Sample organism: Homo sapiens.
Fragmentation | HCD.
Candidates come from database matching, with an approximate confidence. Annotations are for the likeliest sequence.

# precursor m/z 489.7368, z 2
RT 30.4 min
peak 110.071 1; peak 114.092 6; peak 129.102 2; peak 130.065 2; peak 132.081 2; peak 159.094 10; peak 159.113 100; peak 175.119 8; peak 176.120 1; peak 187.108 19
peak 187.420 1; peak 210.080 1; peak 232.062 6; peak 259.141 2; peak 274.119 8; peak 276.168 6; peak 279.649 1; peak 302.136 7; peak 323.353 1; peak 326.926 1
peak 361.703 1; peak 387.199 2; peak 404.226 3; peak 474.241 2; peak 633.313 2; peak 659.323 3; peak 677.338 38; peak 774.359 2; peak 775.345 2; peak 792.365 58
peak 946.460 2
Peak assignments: y1 175.119; y2 276.168; y3 404.226; y5 677.338; y6 792.365; b2 187.108; b3 302.136; y2-NH3 259.141; y3-NH3 387.199; y5-H2O 659.323; y6-H2O 774.359; y6-NH3 775.345; a2 159.113; int(WS) 274.119; imm. W 159.094
Candidates: {"SVDWSQTR": 0.99}
Modified residues: none | Molecular formula: C41H63N13O15 | Precursor mass error: +2.4 ppm | Intensity explained: 89% | Protein: Peroxisomal targeting signal 2 receptor (PEX7, O00628) | Location: 116-123 | Stretches of unproven order: S1-V2, W4-S5